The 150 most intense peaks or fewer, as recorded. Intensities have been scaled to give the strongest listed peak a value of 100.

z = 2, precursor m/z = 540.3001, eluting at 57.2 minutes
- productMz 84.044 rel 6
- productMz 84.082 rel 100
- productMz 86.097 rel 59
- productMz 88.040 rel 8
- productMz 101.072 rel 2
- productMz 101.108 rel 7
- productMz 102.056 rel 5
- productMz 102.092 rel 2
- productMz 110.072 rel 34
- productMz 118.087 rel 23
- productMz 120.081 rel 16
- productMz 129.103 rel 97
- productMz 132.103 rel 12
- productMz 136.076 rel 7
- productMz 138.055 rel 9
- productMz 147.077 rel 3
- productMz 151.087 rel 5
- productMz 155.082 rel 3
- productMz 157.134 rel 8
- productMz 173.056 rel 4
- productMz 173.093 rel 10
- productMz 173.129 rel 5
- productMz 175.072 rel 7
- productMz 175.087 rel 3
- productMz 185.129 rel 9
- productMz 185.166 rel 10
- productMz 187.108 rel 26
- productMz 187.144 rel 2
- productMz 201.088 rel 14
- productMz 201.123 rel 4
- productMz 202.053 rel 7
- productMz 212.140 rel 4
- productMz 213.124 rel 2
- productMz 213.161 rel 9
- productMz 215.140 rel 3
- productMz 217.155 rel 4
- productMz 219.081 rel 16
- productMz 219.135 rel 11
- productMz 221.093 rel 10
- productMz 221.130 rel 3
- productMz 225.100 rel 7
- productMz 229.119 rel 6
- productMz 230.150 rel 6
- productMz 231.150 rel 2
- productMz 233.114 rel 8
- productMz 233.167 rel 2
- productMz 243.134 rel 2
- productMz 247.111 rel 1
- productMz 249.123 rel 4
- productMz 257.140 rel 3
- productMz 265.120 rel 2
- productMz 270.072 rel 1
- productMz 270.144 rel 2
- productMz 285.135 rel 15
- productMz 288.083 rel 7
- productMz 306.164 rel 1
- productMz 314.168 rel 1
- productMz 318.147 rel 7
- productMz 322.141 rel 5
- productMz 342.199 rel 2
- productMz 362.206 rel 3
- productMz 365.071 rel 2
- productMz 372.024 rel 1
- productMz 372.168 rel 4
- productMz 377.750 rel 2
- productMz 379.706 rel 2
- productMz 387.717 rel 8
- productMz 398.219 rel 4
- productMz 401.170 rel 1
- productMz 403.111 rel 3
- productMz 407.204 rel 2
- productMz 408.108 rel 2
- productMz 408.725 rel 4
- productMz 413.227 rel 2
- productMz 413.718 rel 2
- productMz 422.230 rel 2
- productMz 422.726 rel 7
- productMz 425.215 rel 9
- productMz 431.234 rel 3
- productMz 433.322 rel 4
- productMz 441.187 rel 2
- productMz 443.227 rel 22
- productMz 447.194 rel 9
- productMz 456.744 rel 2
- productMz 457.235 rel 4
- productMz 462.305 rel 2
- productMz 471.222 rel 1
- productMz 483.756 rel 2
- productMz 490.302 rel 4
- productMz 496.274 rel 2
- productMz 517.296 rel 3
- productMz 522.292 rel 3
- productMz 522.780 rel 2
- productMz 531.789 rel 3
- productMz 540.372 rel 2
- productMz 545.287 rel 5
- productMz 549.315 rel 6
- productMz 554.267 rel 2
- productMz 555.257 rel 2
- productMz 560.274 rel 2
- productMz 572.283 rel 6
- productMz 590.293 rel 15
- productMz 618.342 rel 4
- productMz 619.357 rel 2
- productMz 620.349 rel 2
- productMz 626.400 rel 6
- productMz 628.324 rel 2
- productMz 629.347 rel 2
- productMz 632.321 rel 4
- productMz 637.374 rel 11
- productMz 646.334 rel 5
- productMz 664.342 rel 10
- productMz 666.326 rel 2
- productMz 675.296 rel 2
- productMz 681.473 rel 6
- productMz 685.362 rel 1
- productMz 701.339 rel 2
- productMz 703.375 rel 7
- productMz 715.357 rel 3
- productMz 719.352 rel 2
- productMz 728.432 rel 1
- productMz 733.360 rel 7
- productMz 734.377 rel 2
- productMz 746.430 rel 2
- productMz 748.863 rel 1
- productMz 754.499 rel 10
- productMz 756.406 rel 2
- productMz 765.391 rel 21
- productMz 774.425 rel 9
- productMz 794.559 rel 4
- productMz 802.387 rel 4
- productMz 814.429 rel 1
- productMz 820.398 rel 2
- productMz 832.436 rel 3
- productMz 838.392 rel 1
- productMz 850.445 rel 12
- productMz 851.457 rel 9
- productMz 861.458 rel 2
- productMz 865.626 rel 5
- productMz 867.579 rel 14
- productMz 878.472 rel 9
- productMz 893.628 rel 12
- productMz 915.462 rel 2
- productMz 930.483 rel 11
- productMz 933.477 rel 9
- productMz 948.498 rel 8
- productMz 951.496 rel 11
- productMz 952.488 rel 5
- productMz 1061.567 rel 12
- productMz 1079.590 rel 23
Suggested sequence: KTFIFHSSI
Confidence: high, 99%
Mods: none
Chemical formula: C52H78N12O13
Precursor error: +4.2 ppm
Cleavages seen: 8 of 8
Protein's organism: Homo sapiens
Measured neutral mass: 1078.586 Da
Peak assignments: {"132.103": "y1", "219.135": "y2", "306.164": "y3", "443.227": "y4", "590.293": "y5", "703.375": "y6", "850.445": "y7", "951.496": "y8", "230.150": "b2", "490.302": "b4", "637.374": "b5", "774.425": "b6", "387.717": "b6^2+", "861.458": "b7", "431.234": "b7^2+", "948.498": "b8", "201.123": "y2-H2O", "425.215": "y4-H2O", "572.283": "y5-H2O", "685.362": "y6-H2O", "832.436": "y7-H2O", "933.477": "y8-H2O", "212.140": "b2-H2O", "213.124": "b2-NH3", "619.357": "b5-H2O", "620.349": "b5-NH3", "756.406": "b6-H2O", "422.230": "b7-H2O^2+", "422.726": "b7-NH3^2+", "930.483": "b8-H2O", "101.108": "a1", "462.305": "a4", "746.430": "a6", "531.789": "prec-NH3^2+", "1079.590": "prec", "362.206": "int(TFI)", "372.168": "int(FHS)", "398.219": "int(IFH)", "545.287": "int(FIFH)", "84.082": "imm K-NH3", "86.097": "imm L/I", "110.072": "imm H", "120.081": "imm F"}
Another precursor seems to contribute: VLLKARLVPA (2+, m/z 540.37): y2 187.108, b2 213.161, y6 626.400, b6 681.473, b7 794.559, y8 867.579, b8 893.628

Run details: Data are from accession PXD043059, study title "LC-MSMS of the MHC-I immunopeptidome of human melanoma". Organism(s): Homo sapiens. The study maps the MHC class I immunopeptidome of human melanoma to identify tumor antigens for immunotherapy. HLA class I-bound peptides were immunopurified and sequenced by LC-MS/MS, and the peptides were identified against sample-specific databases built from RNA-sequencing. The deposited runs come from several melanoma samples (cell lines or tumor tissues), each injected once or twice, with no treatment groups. The sample: extract: MHC class I immunoprecipitated peptides. These peptides were analyzed without prior protease digestion. The spectra were recorded on orbitrap.